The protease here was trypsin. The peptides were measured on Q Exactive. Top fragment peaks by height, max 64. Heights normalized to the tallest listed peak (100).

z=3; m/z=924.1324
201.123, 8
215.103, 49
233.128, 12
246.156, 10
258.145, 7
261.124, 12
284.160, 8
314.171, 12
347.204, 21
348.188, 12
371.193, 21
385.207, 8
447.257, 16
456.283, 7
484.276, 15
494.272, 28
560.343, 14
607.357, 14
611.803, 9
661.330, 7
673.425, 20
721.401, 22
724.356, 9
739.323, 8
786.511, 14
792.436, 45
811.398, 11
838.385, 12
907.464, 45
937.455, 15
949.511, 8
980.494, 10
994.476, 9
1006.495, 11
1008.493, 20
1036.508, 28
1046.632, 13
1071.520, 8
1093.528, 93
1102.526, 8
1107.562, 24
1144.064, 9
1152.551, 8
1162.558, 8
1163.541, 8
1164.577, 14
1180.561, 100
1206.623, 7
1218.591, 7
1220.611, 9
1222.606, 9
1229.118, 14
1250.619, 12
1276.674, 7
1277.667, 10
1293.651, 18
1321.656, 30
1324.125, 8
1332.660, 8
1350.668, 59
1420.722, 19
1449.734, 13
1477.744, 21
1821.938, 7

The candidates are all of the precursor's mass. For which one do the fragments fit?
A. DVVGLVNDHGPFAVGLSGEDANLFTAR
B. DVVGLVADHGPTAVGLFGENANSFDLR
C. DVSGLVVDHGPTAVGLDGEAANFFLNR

A (DVVGLVNDHGPFAVGLSGEDANLFTAR).

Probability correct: 0.99
Peak assignments: LS internal at 201.123, b2 at 215.103, y2 at 246.156, GLS internal at 258.145, b3 at 314.171, y3 at 347.204, b4 at 371.193, a5 at 456.283, b5 at 484.276, y4 at 494.272, y5 at 607.357, b13²⁺ at 661.330, y6 at 721.401, y7 at 792.436, y8 at 907.464, b10 at 1006.495, y9 at 1036.508, y10 at 1093.528, y22²⁺ at 1144.064, y11-H2O at 1162.558, y11-NH3 at 1163.541, y11 at 1180.561, y24²⁺ at 1229.118, b12 at 1250.619, y12 at 1293.651, b13 at 1321.656, y13-H2O at 1332.660, y13 at 1350.668, b14 at 1420.722, y14 at 1449.734, b15 at 1477.744